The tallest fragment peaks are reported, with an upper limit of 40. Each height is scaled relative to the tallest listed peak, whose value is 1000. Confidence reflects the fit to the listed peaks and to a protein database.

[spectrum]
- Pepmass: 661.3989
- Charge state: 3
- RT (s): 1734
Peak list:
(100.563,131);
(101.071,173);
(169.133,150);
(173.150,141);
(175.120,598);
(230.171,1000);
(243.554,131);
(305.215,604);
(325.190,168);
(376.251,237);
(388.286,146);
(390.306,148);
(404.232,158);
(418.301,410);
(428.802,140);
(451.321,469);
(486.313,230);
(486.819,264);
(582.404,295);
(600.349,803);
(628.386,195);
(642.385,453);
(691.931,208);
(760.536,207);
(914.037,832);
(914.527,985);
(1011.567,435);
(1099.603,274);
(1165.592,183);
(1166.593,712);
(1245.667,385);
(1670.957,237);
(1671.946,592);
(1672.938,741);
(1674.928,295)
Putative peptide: [+304.2071]-K[+304.2071]FSPSQVPVQTR
Certainty: 0.99
Modifications: a TMTpro tag on the N-terminus and a TMTpro tag on K1
Elemental formula: C77[13C]14H150N20[15N]4O24
Calculated mass: 1981.1606 Da
Mass error: +7.2 ppm
Share of listed intensity explained: 42%
Backbone bonds with an ion: 7 of 11
Protein's organism: Mus musculus
Neutral mass: 1981.175 Da
Residues whose order the peaks leave open: F2-S3, S5-Q6, P8-V9, Q10-T11
Peak identities: 101.071 is imm. Q | 175.120 is y1 | 305.215 is cleaved tag | 325.190 is internal-QVP | 404.232 is y3 | 486.313 is b3++ | 486.819 is b3++ iso1 | 600.349 is y5 | 642.385 is b6++ | 691.931 is b7++ | 914.527 is y8 | 1011.567 is y9 | 1245.667 is y11

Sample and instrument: The biological material was derived from Mus musculus. Proteolysis: trypsin. Acquired on Orbitrap Fusion Lumos.